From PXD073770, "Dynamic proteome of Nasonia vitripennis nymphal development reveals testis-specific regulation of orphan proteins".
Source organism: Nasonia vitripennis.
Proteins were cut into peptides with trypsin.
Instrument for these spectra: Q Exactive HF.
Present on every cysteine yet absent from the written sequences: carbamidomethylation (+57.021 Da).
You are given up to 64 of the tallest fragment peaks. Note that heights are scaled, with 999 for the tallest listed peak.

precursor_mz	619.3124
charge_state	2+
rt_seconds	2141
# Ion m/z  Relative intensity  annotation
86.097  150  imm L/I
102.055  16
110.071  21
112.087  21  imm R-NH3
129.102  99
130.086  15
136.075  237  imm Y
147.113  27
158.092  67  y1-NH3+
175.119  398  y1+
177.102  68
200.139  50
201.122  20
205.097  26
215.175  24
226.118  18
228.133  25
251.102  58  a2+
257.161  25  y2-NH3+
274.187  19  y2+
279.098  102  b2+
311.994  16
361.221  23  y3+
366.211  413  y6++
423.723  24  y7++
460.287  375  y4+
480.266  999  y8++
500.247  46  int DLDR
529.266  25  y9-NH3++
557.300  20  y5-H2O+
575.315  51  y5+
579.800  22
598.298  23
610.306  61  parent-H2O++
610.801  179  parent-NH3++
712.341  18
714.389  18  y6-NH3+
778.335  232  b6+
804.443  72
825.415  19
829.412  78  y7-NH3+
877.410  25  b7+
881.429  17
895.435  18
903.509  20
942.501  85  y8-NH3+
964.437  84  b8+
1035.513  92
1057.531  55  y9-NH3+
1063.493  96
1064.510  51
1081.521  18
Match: YDLDRDVSVR 99%
Modified residues: none | Chemical formula: C52H84N16O19 | Calculated monoisotopic mass: 1236.6099 Da | Precursor mass error: +0.3 ppm | Intensity explained: 81% | Bond coverage: 8 of 9 | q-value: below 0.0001 | Protein: Voltage-dependent anion-selective channel protein 3 (100120516, A0A7M7GKF6) | Organism: Nasonia vitripennis | Neutral mass: 1236.610 Da | Residues whose order the peaks leave open: Y1-D2